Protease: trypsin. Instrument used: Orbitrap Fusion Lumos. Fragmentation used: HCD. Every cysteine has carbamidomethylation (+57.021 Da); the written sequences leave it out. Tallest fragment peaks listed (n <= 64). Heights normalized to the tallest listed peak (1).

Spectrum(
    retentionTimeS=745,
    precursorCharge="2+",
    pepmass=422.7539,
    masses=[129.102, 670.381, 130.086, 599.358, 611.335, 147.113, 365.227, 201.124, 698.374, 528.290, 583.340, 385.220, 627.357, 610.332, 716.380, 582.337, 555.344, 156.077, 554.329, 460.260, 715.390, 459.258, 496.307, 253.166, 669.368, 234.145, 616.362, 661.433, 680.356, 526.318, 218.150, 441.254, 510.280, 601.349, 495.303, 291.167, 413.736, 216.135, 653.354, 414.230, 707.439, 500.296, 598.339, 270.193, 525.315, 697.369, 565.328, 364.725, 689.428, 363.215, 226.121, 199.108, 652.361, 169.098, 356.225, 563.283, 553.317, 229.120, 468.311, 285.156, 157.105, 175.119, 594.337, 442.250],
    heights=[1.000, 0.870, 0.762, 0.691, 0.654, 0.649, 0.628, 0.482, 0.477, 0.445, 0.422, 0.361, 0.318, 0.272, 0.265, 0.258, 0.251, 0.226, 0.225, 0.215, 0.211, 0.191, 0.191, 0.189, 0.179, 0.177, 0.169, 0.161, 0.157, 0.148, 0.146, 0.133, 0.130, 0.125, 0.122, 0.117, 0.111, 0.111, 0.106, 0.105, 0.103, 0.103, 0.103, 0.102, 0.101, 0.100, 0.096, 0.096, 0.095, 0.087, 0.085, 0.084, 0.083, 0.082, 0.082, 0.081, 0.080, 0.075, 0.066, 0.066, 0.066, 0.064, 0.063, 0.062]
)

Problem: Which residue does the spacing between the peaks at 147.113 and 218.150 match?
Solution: Taking the difference yields 71.037, in agreement with alanine (A), residue mass 71.037.

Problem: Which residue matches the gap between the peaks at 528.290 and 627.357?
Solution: A residue mass of 99.068, that of valine (V), matches the observed gap of 99.067.

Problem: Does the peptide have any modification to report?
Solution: No.

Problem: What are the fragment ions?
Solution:
147.113  y1 +K
218.150  y2 +A
441.254  b4
528.290  b5 +S
627.357  b6 +V
129.102  y1-18
130.086  y1-17
201.124  y2-17
670.381  y7-18
510.280  b5-18
610.332  b6-17
500.296  a5
599.358  a6
285.156  internal NLG

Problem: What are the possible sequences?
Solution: RNLGSVAK (95%)

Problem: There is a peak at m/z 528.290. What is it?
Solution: Identity of m/z 528.290: b5 - the first 5 residues (RNLGS), charge 1+.

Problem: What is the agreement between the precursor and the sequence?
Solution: Calculated m/z: 422.7536; error: +0.7 ppm.

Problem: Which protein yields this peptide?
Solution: Ras GTPase-activating-like protein IQGAP2 (Iqgap2, Q3UQ44), residues 1136 to 1143.

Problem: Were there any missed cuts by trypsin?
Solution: Yes; the enzyme missed 1, after R1.